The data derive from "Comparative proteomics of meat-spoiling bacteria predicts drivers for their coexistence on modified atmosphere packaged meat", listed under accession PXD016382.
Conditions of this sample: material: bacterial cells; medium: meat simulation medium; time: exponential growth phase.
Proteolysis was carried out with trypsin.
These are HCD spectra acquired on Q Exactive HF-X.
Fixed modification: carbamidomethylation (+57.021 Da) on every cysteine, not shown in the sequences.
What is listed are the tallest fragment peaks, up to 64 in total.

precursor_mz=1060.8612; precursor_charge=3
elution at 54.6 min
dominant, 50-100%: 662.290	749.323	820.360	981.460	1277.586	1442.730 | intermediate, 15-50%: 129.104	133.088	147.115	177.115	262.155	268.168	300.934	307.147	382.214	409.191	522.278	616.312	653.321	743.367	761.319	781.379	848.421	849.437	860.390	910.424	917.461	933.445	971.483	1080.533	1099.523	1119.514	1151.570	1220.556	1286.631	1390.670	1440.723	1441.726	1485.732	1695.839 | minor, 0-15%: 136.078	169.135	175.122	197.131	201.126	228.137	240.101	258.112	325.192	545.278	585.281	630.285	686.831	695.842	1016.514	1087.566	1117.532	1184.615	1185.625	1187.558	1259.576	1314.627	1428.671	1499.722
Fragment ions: 175.12 = y1 | 262.16 = y2 | 409.19 = y3 | 522.28 = y4 | 653.32 = y5 | 781.38 = y6 | 910.42 = y7 | 981.46 = y8 | 1080.53 = y9 | 1151.57 = y10 | 1314.63 = y11 | 1428.67 = y12 | 1499.72 = y13 | 1695.84 = y15 | 848.42 = y15²⁺ | 743.37 = b6 | 971.48 = b8 | 1187.56 = b10 | 1286.63 = b11 | 1485.73 = b13 | 917.46 = y8-CH4SO | 1087.57 = y10-CH4SO | 585.28 = b10-H2O²⁺ | 268.17 = APV internal | 382.21 = PVAN internal | 545.28 = PVANY internal | 136.08 = imm(Y)
Potential peptides:
1) EEVKEQDISEVQAPVANYAVAEQMLM[+15.9949]SR 99%
Formula: C134H218N36O49S2 | Mass error: +15.8 ppm | Bonds covered: 18 of 27 | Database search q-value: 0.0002 | Source protein: Peptidoglycan hydrolase (RAK27_15350, A0AAW9KA68) | Protein positions: 135-162 | Taxon: Carnobacterium maltaromaticum